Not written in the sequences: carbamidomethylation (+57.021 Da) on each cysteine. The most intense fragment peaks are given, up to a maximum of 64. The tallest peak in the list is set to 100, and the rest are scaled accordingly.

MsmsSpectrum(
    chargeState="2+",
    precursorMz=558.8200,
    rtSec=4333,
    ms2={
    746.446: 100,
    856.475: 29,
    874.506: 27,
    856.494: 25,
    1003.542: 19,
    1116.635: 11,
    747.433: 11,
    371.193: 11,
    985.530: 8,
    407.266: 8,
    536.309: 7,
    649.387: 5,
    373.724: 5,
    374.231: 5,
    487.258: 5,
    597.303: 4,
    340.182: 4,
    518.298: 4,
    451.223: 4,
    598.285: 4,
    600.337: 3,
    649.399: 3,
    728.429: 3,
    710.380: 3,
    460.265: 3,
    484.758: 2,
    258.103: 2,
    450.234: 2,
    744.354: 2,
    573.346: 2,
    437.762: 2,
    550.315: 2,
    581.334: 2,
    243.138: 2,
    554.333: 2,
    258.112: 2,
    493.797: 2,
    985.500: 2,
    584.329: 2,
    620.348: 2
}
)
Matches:
1. IEQPLEFLK, almost certain
Precursor error: +2.5 ppm
Backbone bonds with an ion: 6 of 8
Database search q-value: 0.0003
Measured neutral mass: 1115.625 Da
Residues whose order the peaks leave open: F7-K9
Assignments:
243.14 → b2
371.19 → b3
373.72 → y6^2+
407.27 → y3
437.76 → y7^2+
450.23 → b4-H2O
451.22 → b4-NH3
487.26 → internal PLEF
518.30 → y4-H2O
536.31 → y4
550.32 → p-NH3^2+
581.33 → b5
600.34 → internal PLEFL
649.39 → y5
710.38 → b6
728.43 → y6-H2O
746.45 → y6
856.49 → y7-H2O
874.51 → y7
985.53 → y8-H2O
1003.54 → y8
1116.64 → p

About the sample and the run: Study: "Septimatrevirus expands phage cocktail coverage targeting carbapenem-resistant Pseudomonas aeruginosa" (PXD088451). The protease used was trypsin. Measured on timsTOF HT.